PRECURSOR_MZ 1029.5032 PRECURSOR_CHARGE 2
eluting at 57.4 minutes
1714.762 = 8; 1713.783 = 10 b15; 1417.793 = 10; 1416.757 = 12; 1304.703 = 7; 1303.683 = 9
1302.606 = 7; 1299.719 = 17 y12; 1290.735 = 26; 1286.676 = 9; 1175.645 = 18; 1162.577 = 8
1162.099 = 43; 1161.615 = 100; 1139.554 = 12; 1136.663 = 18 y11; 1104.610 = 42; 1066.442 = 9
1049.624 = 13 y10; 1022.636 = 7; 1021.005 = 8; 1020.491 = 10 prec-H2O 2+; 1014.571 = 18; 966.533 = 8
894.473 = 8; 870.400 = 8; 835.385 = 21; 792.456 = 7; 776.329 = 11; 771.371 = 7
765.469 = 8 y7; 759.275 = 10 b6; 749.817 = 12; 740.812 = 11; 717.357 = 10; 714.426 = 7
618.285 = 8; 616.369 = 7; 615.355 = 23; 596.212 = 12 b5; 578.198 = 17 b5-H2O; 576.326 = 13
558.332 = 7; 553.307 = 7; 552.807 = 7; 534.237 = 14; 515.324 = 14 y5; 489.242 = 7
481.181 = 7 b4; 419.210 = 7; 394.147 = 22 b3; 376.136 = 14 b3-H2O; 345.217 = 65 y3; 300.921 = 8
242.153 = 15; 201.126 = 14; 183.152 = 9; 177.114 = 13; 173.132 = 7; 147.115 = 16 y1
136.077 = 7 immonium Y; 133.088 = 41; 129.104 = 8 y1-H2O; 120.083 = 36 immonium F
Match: MS[+27.9949]FSDYYSGVQHIGIPTK
Chance of being right: 45%
Alternatives: [+27.9949]-MSFSDYYSGVQHIGIPTK (confidence 45%)
Localization is not certain.
Neutral mass: 2056.992 Da

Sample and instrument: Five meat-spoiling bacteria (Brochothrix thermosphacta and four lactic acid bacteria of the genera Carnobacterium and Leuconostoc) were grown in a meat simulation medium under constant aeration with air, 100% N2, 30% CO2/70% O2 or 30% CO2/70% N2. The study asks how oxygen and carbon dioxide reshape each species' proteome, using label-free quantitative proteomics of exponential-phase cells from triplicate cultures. Sample details: material: bacterial cells; medium: meat simulation medium; time: exponential growth phase. Digestion enzyme: trypsin. Acquisition: HCD on Q Exactive HF-X.